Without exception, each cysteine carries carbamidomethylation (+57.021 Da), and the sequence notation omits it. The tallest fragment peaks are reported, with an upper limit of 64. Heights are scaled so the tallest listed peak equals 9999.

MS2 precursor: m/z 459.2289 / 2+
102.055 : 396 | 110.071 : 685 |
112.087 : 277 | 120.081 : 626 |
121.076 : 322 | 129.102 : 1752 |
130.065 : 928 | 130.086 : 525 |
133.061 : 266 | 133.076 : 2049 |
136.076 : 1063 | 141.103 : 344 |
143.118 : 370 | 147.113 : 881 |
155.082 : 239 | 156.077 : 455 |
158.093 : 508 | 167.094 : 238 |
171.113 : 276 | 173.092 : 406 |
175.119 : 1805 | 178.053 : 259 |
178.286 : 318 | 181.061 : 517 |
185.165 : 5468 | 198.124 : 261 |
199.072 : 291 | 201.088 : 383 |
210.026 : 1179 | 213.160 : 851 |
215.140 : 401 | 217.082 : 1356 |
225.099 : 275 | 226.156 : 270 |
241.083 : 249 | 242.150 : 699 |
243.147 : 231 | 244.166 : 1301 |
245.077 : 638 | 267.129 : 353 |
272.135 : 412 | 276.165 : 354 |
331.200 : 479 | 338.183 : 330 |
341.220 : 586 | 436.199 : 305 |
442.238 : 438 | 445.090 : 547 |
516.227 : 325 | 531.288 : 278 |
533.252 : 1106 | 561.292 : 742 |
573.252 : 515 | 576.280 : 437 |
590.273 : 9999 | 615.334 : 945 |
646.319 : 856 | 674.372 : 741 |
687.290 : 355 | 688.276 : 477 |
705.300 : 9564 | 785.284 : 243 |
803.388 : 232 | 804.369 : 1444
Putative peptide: LVDGPCTR
Chance of being right: 99%
Modified residues: only the fixed ones
Elemental formula: C37H64N12O13S
Monoisotopic mass: 916.4437 Da
Error: -0.4 ppm
Matched intensity: 55%
Observed mass: 916.443 Da
Order taken from the database: none
Marked peaks: 590.273 [y5], 705.300 [y6], 185.165 [a2], 175.119 [y1], 804.369 [y7], 533.252 [y4], 213.160 [b2], 573.252 [y5-NH3], 158.093 [y1-NH3], 688.276 [y6-NH3], 687.290 [y6-H2O], 276.165 [y2], 267.129 [y4++], 516.227 [y4-NH3], 436.199 [y3], 112.087 [imm. R-NH3], 155.082 [int GP]

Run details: Material from Mus musculus was analysed. The sample: strain: EGFP-SSC cell line; material: spermatogonial stem cell lysate; treatment: H3S10ph peptide bait; time: 48 h differentiation co-culture; extract: biotin-streptavidin peptide pull-down, on-bead digest. Proteins were proteolysed with trypsin. Spectrometer: Orbitrap Fusion Lumos. Fragment peaks have been charge-reduced to 1+ wherever their charge could be determined.